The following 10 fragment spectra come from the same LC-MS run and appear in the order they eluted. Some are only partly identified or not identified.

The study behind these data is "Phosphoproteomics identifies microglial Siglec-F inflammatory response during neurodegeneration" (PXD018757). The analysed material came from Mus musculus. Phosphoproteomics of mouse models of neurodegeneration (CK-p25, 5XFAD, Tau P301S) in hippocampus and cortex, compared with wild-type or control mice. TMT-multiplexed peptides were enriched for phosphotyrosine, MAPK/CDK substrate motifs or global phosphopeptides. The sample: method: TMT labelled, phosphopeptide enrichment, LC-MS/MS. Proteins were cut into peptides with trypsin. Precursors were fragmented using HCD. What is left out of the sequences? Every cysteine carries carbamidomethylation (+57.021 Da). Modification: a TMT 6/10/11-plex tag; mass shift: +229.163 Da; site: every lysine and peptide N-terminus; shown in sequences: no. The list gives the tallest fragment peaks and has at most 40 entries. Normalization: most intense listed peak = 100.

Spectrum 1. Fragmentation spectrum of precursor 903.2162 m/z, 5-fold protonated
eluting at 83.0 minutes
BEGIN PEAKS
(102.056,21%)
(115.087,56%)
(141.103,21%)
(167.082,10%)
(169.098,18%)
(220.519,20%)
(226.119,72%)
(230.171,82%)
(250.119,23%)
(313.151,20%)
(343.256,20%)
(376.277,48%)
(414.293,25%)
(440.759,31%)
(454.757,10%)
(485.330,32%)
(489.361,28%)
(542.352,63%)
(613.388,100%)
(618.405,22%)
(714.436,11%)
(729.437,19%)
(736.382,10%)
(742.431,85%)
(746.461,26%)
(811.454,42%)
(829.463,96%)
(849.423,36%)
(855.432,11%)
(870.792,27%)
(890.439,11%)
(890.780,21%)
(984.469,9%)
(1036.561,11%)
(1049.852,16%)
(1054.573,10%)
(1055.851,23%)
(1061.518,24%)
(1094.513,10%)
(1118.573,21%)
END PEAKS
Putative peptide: LAAGAESPQPASGNS[Phospho]PSEDDRSKS[Phospho]APTS[Phospho]PCDQELK
Conf.: outside chance, 10%
Not ruled out: LAAGAESPQPAS[Phospho]GNS[Phospho]PSEDDRSKSAPTS[Phospho]PCDQELK, outside chance, 10%; LAAGAESPQPASGNS[Phospho]PSEDDRS[Phospho]KSAPTS[Phospho]PCDQELK, outside chance, 10%; LAAGAESPQPASGNS[Phospho]PS[Phospho]EDDRSKSAPTS[Phospho]PCDQELK, outside chance, 10%; anything else, uncertain, 60%
Positional isomers that this scan does not fully resolve.
Measured neutral mass: 4511.045 Da
Peak annotations for the leading candidate:
376.28  y1
489.36  y2
618.41  y3
746.46  y4
1118.57  y7
343.26  b1
414.29  b2
485.33  b3
542.35  b4
613.39  b5
742.43  b6
829.46  b7
1054.57  b9
729.44  y4-NH3
811.45  b7-H2O
1036.56  b9-H2O
714.44  a6
141.10  internal PA-CO
169.10  internal PA
226.12  internal PQ
313.15  internal SPQ
102.06  Imm-E
230.17  tag ion

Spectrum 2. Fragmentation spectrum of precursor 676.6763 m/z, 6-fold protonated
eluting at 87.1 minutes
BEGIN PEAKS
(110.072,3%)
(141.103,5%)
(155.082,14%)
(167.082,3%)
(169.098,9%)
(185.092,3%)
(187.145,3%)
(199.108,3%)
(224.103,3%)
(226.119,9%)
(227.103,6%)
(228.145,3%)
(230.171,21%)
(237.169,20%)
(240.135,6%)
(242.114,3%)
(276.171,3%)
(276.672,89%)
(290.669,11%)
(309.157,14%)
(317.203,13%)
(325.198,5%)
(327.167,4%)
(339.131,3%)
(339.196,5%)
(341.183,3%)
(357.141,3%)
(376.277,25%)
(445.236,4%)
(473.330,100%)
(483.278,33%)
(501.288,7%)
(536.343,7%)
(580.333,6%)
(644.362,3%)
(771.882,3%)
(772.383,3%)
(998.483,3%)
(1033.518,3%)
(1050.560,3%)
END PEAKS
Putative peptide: SPS[Phospho]PPPDGSPAATPEIRVNHEPEPASGASPGATIPK picked at isotope +1
Conf.: outside chance, 25%
Not ruled out: SPSPPPDGSPAATPEIRVNHEPEPASGAS[Phospho]PGATIPK picked at isotope +1, outside chance, 20%; SPSPPPDGSPAATPEIRVNHEPEPASGASPGAT[Phospho]IPK picked at isotope +1, outside chance, 5%; anything else, uncertain, 50%
Positional isomers that this scan does not fully resolve.
Measured neutral mass: 4054.014 Da (M+1 peak)
Peak annotations for the leading candidate:
376.28  y1
473.33  y2
237.17  y2++
317.20  b1
1033.52  b18++
483.28  b3-H3PO4
580.33  b4-H3PO4
141.10  internal PA-CO
155.08  internal PG
167.08  internal SP-H2O
169.10  internal PA
185.09  internal SP
199.11  internal TP
224.10  internal GSP-H2O
226.12  internal PGA
227.10  internal PE
240.14  internal PAA
242.11  internal GSP
327.17  internal SPAA
341.18  internal PAAT
357.14  internal PDGS
110.07  Imm-H
230.17  tag ion

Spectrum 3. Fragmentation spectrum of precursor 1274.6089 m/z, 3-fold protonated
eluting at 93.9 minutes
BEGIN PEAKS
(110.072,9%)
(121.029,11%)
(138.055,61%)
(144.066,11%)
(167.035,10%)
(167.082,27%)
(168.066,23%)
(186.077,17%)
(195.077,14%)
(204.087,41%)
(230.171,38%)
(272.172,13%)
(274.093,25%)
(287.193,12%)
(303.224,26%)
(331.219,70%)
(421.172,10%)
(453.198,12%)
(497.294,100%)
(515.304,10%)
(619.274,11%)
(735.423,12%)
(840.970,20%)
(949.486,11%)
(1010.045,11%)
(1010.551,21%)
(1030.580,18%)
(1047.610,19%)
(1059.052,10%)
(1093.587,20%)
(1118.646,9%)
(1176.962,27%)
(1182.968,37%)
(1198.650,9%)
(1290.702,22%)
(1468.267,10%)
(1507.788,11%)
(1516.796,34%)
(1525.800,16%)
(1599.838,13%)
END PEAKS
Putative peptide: TPS[Phospho]PPEEPSPLPS[Phospho]PTAS[Phospho]PNHTLAPASPAPVRPR
Conf.: outside chance, 30%
Not ruled out: TPSPPEEPS[Phospho]PLPS[Phospho]PTAS[Phospho]PNHTLAPASPAPVRPR, outside chance, 25%; TPS[Phospho]PPEEPS[Phospho]PLPSPTAS[Phospho]PNHTLAPASPAPVRPR, outside chance, 15%; TPS[Phospho]PPEEPSPLPS[Phospho]PT[Phospho]ASPNHTLAPASPAPVRPR, outside chance, 5%; anything else, outside chance, 25%
Positional isomers that this scan does not fully resolve.
Measured neutral mass: 3820.805 Da
Peak annotations for the leading candidate:
272.17  y2
1047.61  y10
1118.65  y11
735.42  y14++
840.97  y16++
331.22  b1
1030.58  y10-NH3
515.30  y10-H2O++
1010.05  y20-H3PO4++
497.29  b3-H3PO4
949.49  b7-H3PO4
303.22  a1
453.20  internal PPEE
110.07  Imm-H
230.17  tag ion
1010.55  y20-H3PO4++ iso1

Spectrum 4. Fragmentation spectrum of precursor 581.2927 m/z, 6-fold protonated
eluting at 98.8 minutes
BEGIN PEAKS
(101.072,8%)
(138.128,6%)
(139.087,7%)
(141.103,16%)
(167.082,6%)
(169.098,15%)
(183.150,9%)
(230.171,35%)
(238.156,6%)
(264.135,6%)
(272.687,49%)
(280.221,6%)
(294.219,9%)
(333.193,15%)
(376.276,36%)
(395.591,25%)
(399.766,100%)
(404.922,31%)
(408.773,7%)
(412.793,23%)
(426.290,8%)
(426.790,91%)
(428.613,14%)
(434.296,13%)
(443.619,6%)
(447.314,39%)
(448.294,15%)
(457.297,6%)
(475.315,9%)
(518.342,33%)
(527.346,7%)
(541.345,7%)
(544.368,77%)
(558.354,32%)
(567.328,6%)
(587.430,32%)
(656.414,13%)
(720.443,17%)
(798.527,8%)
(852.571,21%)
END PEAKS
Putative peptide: KPPAPPS[Phospho]PVQSQS[Phospho]PSTNWS[Phospho]PAVPAK
Conf.: uncertain, 50%
Not ruled out: KPPAPPS[Phospho]PVQSQSPS[Phospho]TNWS[Phospho]PAVPAK, outside chance, 10%; KPPAPPS[Phospho]PVQSQSPST[Phospho]NWS[Phospho]PAVPAK, outside chance, 10%; KPPAPPS[Phospho]PVQS[Phospho]QSPSTNWS[Phospho]PAVPAK, outside chance, 5%; anything else, outside chance, 25%
Positional isomers that this scan does not fully resolve.
Measured neutral mass: 3481.713 Da
Peak annotations for the leading candidate:
376.28  y1
447.31  y2
544.37  y3
272.69  y3++
587.43  b1
294.22  b1++
852.57  b4
426.79  b4++
475.32  b5++
558.35  b7-H3PO4++
656.41  b9-H3PO4++
720.44  b10-H3PO4++
141.10  internal PA-CO
169.10  internal PA
101.07  Imm-Q
230.17  tag ion

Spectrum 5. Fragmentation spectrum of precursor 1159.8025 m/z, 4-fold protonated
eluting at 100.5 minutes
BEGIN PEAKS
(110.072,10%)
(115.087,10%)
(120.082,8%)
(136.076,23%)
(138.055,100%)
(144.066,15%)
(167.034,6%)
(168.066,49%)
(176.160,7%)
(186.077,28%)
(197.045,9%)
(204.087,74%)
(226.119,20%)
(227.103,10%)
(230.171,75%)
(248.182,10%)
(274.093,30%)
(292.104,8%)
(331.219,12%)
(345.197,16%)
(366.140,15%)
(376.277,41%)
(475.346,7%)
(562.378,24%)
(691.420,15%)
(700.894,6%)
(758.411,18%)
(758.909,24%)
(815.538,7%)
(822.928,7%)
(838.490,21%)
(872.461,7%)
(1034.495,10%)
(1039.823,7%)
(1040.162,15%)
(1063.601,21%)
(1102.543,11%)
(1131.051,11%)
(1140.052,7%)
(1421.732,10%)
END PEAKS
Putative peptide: DLKGPSSQEDESGGLEDS[Phospho]PDRGACSTPEMPQFESVK picked at isotope +2
Conf.: uncertain, 40%
Not ruled out: DLKGPSSQEDESGGLEDSPDRGACST[Phospho]PEMPQFESVK picked at isotope +2, outside chance, 30%; DLKGPSSQEDESGGLEDSPDRGACS[Phospho]TPEMPQFESVK picked at isotope +2, outside chance, 10%; DLKGPSSQEDES[Phospho]GGLEDSPDRGACSTPEMPQFESVK picked at isotope +2, outside chance, 5%
Positional isomers that this scan does not fully resolve.
Species: Mus musculus; Measured neutral mass: 4635.181 Da (M+2 peak)
Peak annotations for the leading candidate:
376.28  y1
475.35  y2
562.38  y3
691.42  y4
838.49  y5
1063.60  y7
345.20  b1
815.54  b3
700.89  b9++
758.41  b10++
822.93  b11++
120.08  Imm-F
230.17  tag ion
758.91  b10++ iso1

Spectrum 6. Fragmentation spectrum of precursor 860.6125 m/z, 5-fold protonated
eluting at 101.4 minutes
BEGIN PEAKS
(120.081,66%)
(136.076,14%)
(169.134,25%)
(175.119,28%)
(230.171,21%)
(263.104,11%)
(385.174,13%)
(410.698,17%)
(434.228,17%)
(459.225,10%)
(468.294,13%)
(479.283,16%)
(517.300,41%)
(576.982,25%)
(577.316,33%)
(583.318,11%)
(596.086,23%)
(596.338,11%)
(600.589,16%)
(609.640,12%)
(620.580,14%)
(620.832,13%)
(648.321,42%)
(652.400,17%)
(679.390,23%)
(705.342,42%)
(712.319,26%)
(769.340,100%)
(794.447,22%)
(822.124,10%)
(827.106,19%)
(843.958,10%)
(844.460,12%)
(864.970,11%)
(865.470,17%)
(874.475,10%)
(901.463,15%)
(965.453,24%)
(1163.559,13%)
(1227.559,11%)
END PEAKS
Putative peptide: GM[Oxidation]YDGPVFDLTTT[Phospho]PKGGT[Phospho]PAGSTRGS[Phospho]PTRPNPPVR
Conf.: outside chance, 30%
Not ruled out: GM[Oxidation]YDGPVFDLT[Phospho]TTPKGGT[Phospho]PAGSTRGS[Phospho]PTRPNPPVR, outside chance, 10%; GM[Oxidation]YDGPVFDLTT[Phospho]TPKGGT[Phospho]PAGSTRGS[Phospho]PTRPNPPVR, outside chance, 10%; GM[Oxidation]YDGPVFDLT[Phospho]TT[Phospho]PKGGTPAGSTRGS[Phospho]PTRPNPPVR, outside chance, 5%; anything else, uncertain, 45%
Positional isomers that this scan does not fully resolve.
Measured neutral mass: 4298.026 Da
Peak annotations for the leading candidate:
175.12  y1
468.29  y4
679.39  y6
517.30  y9++
609.64  y17+++
434.23  b2
712.32  b4
769.34  b5
965.45  b7
1227.56  b9
864.97  y17-H3PO4++
648.32  b4-CH4SO
705.34  b5-CH4SO
901.46  b7-CH4SO
1163.56  b9-CH4SO
263.10  internal FD
459.23  internal PVFD
120.08  Imm-F
136.08  Imm-Y
230.17  tag ion
865.47  y17-H3PO4++ iso1

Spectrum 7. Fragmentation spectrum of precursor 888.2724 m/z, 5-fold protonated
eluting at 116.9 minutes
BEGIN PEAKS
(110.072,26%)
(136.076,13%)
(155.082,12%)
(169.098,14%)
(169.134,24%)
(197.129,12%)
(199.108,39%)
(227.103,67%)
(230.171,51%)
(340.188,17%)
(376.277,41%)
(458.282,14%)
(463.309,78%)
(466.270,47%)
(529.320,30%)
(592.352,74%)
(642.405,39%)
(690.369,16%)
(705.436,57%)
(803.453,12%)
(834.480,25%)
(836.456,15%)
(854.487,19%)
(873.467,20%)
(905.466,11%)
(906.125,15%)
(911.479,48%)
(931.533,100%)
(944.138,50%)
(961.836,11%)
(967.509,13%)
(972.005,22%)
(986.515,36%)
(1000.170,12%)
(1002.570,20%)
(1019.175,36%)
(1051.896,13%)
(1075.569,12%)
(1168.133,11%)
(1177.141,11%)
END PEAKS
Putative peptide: VEAIPN[Deamidated]SKSEEETSPLVT[Phospho]HQNPAGPVAIAPELESK
Conf.: outside chance, 30%
Not ruled out: VEAIPNSKSEEETS[Phospho]PLVTHQNPAGPVAIAPELESK picked at isotope +1, outside chance, 30%; VEAIPNS[Phospho]KSEEETSPLVTHQNPAGPVAIAPELESK picked at isotope +1, outside chance, 10%; VEAIPNSKS[Phospho]EEETSPLVTHQNPAGPVAIAPELESK picked at isotope +1, outside chance, 5%; anything else, outside chance, 25%
Measured neutral mass: 4436.326 Da
Peak annotations for the leading candidate:
376.28  y1
463.31  y2
592.35  y3
705.44  y4
834.48  y5
931.53  y6
466.27  y6++
1002.57  y7
458.28  b2
529.32  b3
642.41  b4
854.49  b6
906.13  b20+++
944.14  b21+++
1000.17  b23+++
1019.18  b24+++
972.01  b14-H2O++
1177.14  b18-H3PO4++
155.08  internal GP
169.10  internal PA
169.13  internal PV-CO
197.13  internal PV
199.11  internal PE-CO
227.10  internal PE
340.19  internal PEL
110.07  Imm-H
230.17  tag ion

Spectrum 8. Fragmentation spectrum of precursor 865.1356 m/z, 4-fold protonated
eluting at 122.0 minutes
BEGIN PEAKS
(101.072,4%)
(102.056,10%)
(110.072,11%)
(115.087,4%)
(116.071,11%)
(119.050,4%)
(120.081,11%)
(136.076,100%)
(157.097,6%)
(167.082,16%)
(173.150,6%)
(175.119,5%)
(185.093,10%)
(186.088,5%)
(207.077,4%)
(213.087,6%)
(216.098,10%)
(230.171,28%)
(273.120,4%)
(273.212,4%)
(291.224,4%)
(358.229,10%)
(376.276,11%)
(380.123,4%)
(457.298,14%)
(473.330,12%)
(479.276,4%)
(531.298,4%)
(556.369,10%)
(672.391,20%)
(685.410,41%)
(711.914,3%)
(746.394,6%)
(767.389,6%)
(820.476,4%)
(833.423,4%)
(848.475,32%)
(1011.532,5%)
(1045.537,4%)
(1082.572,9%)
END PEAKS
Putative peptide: QVVEYYASQGIS[Phospho]PGAPRPSTPAM[Oxidation]TPS[Phospho]PS[Phospho]P
Conf.: outside chance, 10%
Not ruled out: QVVEYYASQGISPGAPRPSTPAM[Oxidation]T[Phospho]PS[Phospho]PS[Phospho]P, outside chance, 10%; QVVEYYASQGISPGAPRPST[Phospho]PAM[Oxidation]TPS[Phospho]PS[Phospho]P, outside chance, 10%; QVVEYYASQGIS[Phospho]PGAPRPST[Phospho]PAM[Oxidation]TPSPS[Phospho]P, outside chance, 10%; anything else, uncertain, 60%
Positional isomers that this scan does not fully resolve.
Measured neutral mass: 3456.513 Da
Peak annotations for the leading candidate:
116.07  y1
380.12  y3
358.23  b1
457.30  b2
556.37  b3
685.41  b4
848.48  b5
1011.53  b6
1082.57  b7
185.09  y2-H3PO4
820.48  a5
186.09  internal QG
216.10  internal SQ
273.12  internal SQG
479.28  internal PGAPR
101.07  Imm-Q
102.06  Imm-E
136.08  Imm-Y
230.17  tag ion

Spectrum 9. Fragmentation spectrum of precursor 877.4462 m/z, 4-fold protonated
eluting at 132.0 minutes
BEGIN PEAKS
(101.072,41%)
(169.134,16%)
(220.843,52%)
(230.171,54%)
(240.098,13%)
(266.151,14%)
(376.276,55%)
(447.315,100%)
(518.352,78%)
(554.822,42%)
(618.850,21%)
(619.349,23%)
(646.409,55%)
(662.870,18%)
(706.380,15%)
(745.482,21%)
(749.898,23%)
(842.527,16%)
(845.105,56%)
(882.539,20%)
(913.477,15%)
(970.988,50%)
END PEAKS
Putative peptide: ARPSQLPEQSSSAQQNGSVSDIS[Phospho]PVQAAK picked at isotope +1
Conf.: outside chance, 35%
Not ruled out: ARPSQLPEQS[Phospho]SSAQQN[Deamidated]GSVSDISPVQAAK, outside chance, 15%; ARPSQLPEQSSSAQQNGSVS[Phospho]DISPVQAAK picked at isotope +1, outside chance, 10%; ARPSQLPEQSSSAQQNGS[Phospho]VSDISPVQAAK picked at isotope +1, outside chance, 10%; anything else, outside chance, 30%
Measured neutral mass: 3505.756 Da (M+1 peak)
Peak annotations for the leading candidate:
376.28  y1
447.32  y2
518.35  y3
646.41  y4
745.48  y5
842.53  y6
882.54  b6
554.82  b8++
618.85  b9++
101.07  Imm-Q
230.17  tag ion
619.35  b9++ iso1

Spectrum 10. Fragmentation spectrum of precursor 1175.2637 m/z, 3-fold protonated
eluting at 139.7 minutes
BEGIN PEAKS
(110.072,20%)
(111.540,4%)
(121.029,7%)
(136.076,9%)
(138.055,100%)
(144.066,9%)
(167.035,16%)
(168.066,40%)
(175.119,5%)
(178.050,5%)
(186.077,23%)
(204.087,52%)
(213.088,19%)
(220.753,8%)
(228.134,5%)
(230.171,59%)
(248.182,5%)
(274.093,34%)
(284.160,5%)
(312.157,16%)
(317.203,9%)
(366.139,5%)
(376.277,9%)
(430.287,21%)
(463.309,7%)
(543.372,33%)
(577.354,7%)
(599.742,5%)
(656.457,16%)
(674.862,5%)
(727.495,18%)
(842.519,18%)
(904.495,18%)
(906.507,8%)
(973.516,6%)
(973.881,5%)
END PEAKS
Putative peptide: SLLLADSNGYTNLPDVVQPSHS[Phospho]PTENSK picked at isotope +2
Conf.: favoured, 80%
Not ruled out: anything else, outside chance, 20%
Measured neutral mass: 3522.769 Da (M+2 peak)
Peak annotations:
376.28  y1
463.31  y2
577.35  y3
904.50  y6
317.20  b1
430.29  b2
543.37  b3
656.46  b4
727.50  b5
842.52  b6
973.52  y7-H3PO4
312.16  internal PDV
110.07  Imm-H
136.08  Imm-Y
230.17  tag ion